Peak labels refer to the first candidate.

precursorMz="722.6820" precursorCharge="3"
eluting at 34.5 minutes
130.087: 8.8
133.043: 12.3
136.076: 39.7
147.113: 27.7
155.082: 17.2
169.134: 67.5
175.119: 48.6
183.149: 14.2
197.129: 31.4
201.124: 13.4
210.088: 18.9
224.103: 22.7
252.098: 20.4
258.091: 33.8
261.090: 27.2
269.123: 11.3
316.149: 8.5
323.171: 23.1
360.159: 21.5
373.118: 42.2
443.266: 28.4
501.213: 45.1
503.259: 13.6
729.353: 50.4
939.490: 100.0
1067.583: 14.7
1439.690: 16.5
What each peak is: 939.490 is y8, 729.353 is y6, 175.119 is y1, 501.213 is internal PC[Carbamidomethyl]DK, 373.118 is internal PC[Carbamidomethyl]D, 360.159 is internal VME, 252.098 is b3-NH3, 1439.690 is y12, 1067.583 is y9, 503.259 is y4, 133.043 is immonium C(cam), 269.123 is b3
Top hit: NGPVMEVPC[Carbamidomethyl]DKPLPEEQAR [strong]
Mods: carbamidomethylation on C9; Molecular formula: C91H148N26O31S2; Monoisotopic mass: 2165.0245 Da; Precursor error: -0.2 ppm; Share of listed intensity explained: 51%; Bonds covered: 7 of 18; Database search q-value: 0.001; Order taken from the database: N1-P3, V4-V7, P8-D10, P12-L13, P14-E15, E16-A18

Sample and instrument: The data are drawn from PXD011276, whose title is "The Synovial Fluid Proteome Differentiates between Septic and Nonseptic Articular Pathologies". Organism: Equus caballus. Recorded for this sample: material: synovial fluid; health: healthy; collection: post mortem, abattoir; extract: ProteoMiner low-abundance protein enrichment, on-bead tryptic digest. Protease: trypsin. The peptides were measured on Q Exactive.